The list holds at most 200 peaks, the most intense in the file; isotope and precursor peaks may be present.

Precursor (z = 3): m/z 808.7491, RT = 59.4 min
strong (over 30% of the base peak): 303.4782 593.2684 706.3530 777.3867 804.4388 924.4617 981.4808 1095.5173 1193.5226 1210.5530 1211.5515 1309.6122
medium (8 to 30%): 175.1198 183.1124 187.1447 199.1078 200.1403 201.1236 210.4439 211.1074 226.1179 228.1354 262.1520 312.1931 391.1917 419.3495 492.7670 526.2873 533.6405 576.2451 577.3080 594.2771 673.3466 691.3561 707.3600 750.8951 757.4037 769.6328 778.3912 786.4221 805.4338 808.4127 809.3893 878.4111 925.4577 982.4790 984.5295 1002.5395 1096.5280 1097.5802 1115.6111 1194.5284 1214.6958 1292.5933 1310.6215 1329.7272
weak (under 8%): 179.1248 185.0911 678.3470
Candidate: LNPQHTIPTLVDNGFSIWESR
Confidence: almost certain, 99%
Backbone bonds with an ion: 13 of 20
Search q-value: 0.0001
Residues whose order the peaks leave open: L1-N2, P3-T6, P8-T9, S16-W18
Explained peaks:
ion	m/z
y1	175.1198
int(SI-H2O)	183.1124
int(PT)	199.1078
a2	200.1403
int(SI)	201.1236
b2-NH3	211.1074
int(PQ)	226.1179
b2	228.1354
y2	262.1520
int(TIP)	312.1931
y3	391.1917
b9-H2O²⁺	492.7670
int(PTLVD)	526.2873
int(PQHTI)	577.3080
b6-H2O	673.3466
b6	691.3561
b14²⁺	750.8951
y6	777.3867
y6 M+1	778.3912
b7-H2O	786.4221
b7	804.4388
y7	924.4617
y7 M+1	925.4577
y8	981.4808
y8 M+1	982.4790
b9-H2O	984.5295
b9	1002.5395
y9	1095.5173
y9 M+1	1096.5280
y10-NH3	1193.5226
y10-NH3 M+1	1194.5284
y10	1210.5530
y10 M+1	1211.5515
b11	1214.6958
y11-NH3	1292.5933
y11	1309.6122
y11 M+1	1310.6215
b12	1329.7272

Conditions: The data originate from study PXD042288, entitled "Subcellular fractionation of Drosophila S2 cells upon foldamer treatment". Sample from Drosophila melanogaster. Recorded for this sample: material: cultured cells; medium: Schneider's Drosophila medium; time: 48 h. Enzymatic digestion was performed using trypsin. Fragmentation: HCD; instrument: Q Exactive HF.